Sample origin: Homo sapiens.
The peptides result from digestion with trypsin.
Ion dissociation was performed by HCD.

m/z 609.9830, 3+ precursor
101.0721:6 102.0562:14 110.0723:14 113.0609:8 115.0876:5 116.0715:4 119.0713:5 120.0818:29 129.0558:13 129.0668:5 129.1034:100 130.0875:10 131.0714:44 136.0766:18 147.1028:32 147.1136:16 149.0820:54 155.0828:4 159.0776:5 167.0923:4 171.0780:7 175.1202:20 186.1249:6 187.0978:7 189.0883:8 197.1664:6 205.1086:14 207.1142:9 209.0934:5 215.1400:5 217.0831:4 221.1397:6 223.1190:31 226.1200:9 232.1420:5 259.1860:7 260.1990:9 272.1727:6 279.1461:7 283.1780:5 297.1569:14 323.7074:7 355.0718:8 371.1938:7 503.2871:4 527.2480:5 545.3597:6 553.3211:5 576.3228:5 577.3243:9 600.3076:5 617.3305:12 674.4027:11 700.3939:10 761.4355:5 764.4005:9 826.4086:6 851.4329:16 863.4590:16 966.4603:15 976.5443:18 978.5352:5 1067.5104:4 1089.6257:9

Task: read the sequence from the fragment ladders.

Neutral mass 1826.927 Da (precursor m/z 609.9830, 3+).

y series | from C-terminus | start H2O + H+ (19.018):
y1 147.1136: +128.0958 = K
y2 260.1990: +113.0854 = L/I
y4 503.2871: +243.0881 = a gap that could be D + Q, or E + N, or G + W
y5 617.3305: +114.0434 = N
y6 764.4005: +147.0700 = F
y7 851.4329: +87.0324 = S
y8 966.4603: +115.0274 = D
y9 1067.5104: +101.0501 = T
Last y -> MH+ (whole peptide): 760.42 = residues left unassigned

b ladder, starting at 1.007 for a proton, read from the N-terminus:
b ion 545.3597: +544.3524 = residues left unassigned
b ion 674.4027: +129.0430 = E
b ion 761.4355: +87.0328 = S

From these steps alone: [544.3524 Da]ESTDSFN[243.0881 Da]LK. Each L may be isoleucine.

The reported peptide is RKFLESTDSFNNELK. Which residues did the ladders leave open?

- RKFL: calculated 544.349, observed 544.3524
- NE: calculated 243.086, observed 243.0881
The whole peptide comes to 1826.916 Da, against 1826.927 measured.

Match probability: 99%
Interpreted peaks:
102.0562 → imm. E
120.0818 → imm. F
129.1034 → y1-H2O
130.0875 → y1-NH3
147.1136 → y1
260.1990 → y2
503.2871 → y4
545.3597 → b4
600.3076 → y5-NH3
617.3305 → y5
674.4027 → b5
761.4355 → b6
764.4005 → y6
851.4329 → y7
966.4603 → y8
1067.5104 → y9